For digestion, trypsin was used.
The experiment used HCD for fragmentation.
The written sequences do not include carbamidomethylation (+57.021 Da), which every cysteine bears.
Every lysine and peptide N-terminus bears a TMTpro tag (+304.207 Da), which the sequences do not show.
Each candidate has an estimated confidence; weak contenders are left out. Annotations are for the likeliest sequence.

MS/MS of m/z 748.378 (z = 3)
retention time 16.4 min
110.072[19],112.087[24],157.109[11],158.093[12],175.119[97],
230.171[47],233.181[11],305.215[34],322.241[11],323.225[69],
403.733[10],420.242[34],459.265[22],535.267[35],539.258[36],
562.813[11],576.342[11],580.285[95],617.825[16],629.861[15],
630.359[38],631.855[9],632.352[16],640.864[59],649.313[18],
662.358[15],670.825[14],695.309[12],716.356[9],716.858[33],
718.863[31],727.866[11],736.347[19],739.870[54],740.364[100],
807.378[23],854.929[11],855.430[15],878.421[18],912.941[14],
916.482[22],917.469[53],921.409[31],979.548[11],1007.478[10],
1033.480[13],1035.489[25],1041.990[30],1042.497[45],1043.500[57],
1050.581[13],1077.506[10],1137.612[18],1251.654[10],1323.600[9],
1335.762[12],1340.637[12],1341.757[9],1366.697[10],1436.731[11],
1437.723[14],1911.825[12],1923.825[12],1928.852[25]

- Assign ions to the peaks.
  175.119 -> y1; 979.548 -> y5; 1050.581 -> y6; 1137.612 -> y7; 1251.654 -> y8; 1436.731 -> y10; 718.863 -> y10++; 854.929 -> y13++; 420.242 -> b1; 535.267 -> b2; 649.313 -> b3; 736.347 -> b4; 807.378 -> b5; 878.421 -> b6; 157.109 -> y1-H2O; 158.093 -> y1-NH3; 617.825 -> y8-NH3++; 112.087 -> immonium R-NH3; 305.215 -> tag ion; 855.430 -> y13++ 13C; 1437.723 -> y10 13C

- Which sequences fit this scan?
    DDNSAANNSANEKER | 0.99

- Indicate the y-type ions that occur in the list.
  y1, y5, y6, y7, y8, y10 and y13.

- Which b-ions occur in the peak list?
  b1, b2, b3, b4, b5 and b6.